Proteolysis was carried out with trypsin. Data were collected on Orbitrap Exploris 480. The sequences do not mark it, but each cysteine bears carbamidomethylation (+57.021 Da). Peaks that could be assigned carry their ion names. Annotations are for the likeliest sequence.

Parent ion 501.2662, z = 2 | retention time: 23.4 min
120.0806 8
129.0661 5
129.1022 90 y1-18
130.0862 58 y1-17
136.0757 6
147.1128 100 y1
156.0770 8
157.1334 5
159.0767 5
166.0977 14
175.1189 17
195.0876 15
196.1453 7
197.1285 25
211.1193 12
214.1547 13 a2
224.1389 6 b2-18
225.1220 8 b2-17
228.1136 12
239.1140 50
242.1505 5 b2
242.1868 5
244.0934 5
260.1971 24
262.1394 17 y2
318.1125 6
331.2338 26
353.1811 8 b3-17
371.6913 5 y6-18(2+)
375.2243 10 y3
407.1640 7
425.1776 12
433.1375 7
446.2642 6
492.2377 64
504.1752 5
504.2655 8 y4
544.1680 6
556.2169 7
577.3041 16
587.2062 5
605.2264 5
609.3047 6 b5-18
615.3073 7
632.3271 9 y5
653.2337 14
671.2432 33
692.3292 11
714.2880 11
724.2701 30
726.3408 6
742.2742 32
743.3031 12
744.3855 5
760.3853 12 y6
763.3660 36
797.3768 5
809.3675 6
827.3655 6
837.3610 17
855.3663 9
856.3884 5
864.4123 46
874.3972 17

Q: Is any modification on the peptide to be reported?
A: Nope.

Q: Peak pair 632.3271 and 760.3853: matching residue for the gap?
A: gap=128.0582; residue=glutamine (Q); residue mass=128.0586

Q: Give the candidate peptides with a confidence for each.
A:
- QLQQELDK: 99%
Probably mixed in: HTADMDALK (2+, m/z 501.24): b2 = 239.1140, y2 = 260.1971, y3 = 331.2338, b4 = 425.1776, y4 = 446.2642, b5 = 556.2169, y5 = 577.3041, b6 = 671.2432, y6 = 692.3292, y7 = 763.3660, b8 = 855.3663, y8 = 864.4123